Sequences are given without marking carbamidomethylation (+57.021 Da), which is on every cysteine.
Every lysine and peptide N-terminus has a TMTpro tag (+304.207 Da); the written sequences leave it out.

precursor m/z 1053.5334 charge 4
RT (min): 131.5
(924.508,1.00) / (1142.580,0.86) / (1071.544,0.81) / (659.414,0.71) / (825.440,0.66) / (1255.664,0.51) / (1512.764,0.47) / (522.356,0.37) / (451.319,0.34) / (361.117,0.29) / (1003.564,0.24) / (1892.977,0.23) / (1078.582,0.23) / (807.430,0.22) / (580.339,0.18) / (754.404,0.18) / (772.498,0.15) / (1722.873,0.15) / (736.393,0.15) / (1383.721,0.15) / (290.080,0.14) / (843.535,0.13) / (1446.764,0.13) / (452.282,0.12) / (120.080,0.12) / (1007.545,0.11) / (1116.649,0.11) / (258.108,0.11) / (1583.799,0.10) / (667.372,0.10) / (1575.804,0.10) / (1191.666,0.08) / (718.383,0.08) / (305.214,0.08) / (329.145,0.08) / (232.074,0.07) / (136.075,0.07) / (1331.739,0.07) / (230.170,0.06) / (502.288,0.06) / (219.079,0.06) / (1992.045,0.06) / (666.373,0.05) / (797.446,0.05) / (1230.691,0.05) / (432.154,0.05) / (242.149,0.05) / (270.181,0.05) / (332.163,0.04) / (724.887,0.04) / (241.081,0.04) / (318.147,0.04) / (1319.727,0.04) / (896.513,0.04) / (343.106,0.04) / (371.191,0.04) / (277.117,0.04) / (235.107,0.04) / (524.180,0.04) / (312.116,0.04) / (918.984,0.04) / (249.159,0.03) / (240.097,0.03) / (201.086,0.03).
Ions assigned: 451.319 y1, 522.356 y2, 659.414 y3, 772.498 y4, 843.535 y5, 1003.564 y6, 502.288 y6(2+), 1116.649 y7, 1230.691 y8, 1331.739 y9, 666.373 y9(2+), 1446.764 y10, 1575.804 y11, 1722.873 y12, 1892.977 y14, 1992.045 y15, 452.282 b1, 580.339 b2, 667.372 b3, 754.404 b4, 825.440 b5, 924.508 b6, 1071.544 b7, 1142.580 b8, 1255.664 b9, 1383.721 b10, 1512.764 b11, 1583.799 b12, 736.393 b4-H2O, 807.430 b5-H2O, 1007.545 b7-CH4SO, 1078.582 b8-CH4SO, 1191.666 b9-CH4SO, 1319.727 b10-CH4SO, 797.446 a5, 896.513 a6, 201.086 int EA, 219.079 int M[+15.9949]A, 232.074 int AC, 235.107 int AY, 240.097 int QE-H2O, 242.149 int LQ, 258.108 int QE, 270.181 int LVG, 277.117 int FE, 290.080 int CE, 318.147 int AVM[+15.9949], 329.145 int QEA, 332.163 int M[+15.9949]AL, 343.106 int EAC-H2O, 361.117 int EAC, 371.191 int LQE, 432.154 int ACEA, 524.180 int CEAY, 120.080 Imm-F, 136.075 Imm-Y, 305.214 intact tag
Ranked matches: {"FQSSAVM[+15.9949]ALQEACEAYLVGLFEDTNLCAIHAK": "confident"}
Monoisotopic mass: 4210.1034 Da | Explained intensity: 97% | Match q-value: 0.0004 | Order not shown by the fragments: C13-L17, G19-L20

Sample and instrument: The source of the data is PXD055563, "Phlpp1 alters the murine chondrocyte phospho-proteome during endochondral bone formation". Material from Mus musculus was analysed. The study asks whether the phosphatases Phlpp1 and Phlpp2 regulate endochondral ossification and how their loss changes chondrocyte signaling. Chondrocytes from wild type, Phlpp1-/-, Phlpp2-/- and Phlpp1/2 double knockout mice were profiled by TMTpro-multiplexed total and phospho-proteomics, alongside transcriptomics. Recorded for this sample: material: chondrocytes; extract: total protein (unenriched); fraction: 10. Protein cleavage by trypsin. Instrument for these spectra: Orbitrap Fusion Lumos.